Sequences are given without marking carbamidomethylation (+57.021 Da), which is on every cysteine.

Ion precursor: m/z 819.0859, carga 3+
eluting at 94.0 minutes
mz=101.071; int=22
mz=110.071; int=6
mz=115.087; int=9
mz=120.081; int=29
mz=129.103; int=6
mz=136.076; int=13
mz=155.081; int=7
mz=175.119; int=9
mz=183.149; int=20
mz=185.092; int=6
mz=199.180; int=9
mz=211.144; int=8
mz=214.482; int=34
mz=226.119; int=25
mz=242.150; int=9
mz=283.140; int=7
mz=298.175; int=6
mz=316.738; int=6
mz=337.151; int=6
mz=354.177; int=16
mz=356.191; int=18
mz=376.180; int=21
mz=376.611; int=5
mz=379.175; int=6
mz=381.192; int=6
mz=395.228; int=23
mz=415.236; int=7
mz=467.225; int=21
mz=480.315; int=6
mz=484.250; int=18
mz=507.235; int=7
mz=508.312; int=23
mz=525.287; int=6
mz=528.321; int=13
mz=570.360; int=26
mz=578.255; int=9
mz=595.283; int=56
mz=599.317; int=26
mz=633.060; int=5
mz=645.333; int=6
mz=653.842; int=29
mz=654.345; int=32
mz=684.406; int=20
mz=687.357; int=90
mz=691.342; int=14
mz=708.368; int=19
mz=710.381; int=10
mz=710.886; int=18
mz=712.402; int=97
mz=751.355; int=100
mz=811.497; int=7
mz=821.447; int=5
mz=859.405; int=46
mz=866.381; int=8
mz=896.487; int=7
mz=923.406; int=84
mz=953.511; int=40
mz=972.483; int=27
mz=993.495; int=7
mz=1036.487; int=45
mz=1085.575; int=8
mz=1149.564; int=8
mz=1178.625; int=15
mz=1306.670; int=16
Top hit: IPSPIGFPSGPQQLLGDPFQGM(ox)R 98%
Modified residues: oxidation on M22
Formula: C111H171N29O32S
Theoretical neutral mass: 2454.2366 Da
Error: -0.3 ppm
Matched intensity: 74%
Source protein: Eukaryotic translation initiation factor 4E transporter (Eif4enif1, Q9EST3)
Protein positions: 584-606
Order taken from the database: I1-P2, G6-F7, P8-S9, P11-Q12, P18-F19, G21-M22
Fragment matches: 175.119 is y1, 379.175 is y3, 507.235 is y4, 751.355 is y6, 376.180 is y6 2+, 866.381 is y7, 923.406 is y8, 1036.487 is y9, 1149.564 is y10, 211.144 is b2, 298.175 is b3, 395.228 is b4, 508.312 is b5, 712.402 is b7, 896.487 is b9, 953.511 is b10, 1178.625 is b12, 1306.670 is b13, 687.357 is y6-CH4SO, 859.405 is y8-CH4SO, 972.483 is y9-CH4SO, 1085.575 is y10-CH4SO, 183.149 is a2, 480.315 is a5, 684.406 is a7, 155.081 is internal GP, 185.092 is internal PS, 226.119 is internal PQ, 242.150 is internal QL, 283.140 is internal GPQ, 354.177 is internal PQQ, 415.236 is internal PIGF, 467.225 is internal PSGPQ, 595.283 is internal PSGPQQ, 599.317 is internal PSPIGF, 101.071 is Imm-Q, 120.081 is Imm-F

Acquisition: Sample origin: Mus musculus. Conditions of this sample: strain: mHippoE-2; material: hippocampal cell line lysate; extract: RNA pulldown, streptavidin-agarose, biotin elution. Proteins were cut into peptides with trypsin. Instrument of acquisition: Q Exactive HF.